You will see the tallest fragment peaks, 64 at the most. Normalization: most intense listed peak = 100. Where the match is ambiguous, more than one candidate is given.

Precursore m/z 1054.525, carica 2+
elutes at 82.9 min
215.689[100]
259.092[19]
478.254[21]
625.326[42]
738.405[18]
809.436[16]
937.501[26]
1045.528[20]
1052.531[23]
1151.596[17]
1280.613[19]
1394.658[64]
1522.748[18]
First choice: EEVDLKNEVDQAIFTTEK
Reliability: firm, 99%
Lower-ranked matches: none
Mods: none; Formula: C91H146N22O35; Share of listed intensity explained: 75%; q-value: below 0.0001; Protein: Chaperone protein DnaK (dnaK, O06942); Precursor neutral mass: 2107.035 Da; Order not fixed by the main ion series: V3-L5, T15-K18
Interpreted peaks: b2+ 259.092; y4+ 478.254; y5+ 625.326; y6+ 738.405; y7+ 809.436; y8+ 937.501; prec-H2O++ 1045.528; y9+ 1052.531; y10+ 1151.596; y11+ 1280.613; y12+ 1394.658; y13+ 1522.748

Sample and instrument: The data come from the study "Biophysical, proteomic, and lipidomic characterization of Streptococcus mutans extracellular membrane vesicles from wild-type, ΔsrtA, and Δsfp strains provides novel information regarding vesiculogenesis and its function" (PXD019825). Material from Streptococcus mutans serotype C was analysed. Sample details: material: cytoplasmic membrane; medium: Terleckyj defined medium; genotype: srtA deletion. Protease for the digest: trypsin. Source instrument: Q Exactive HF.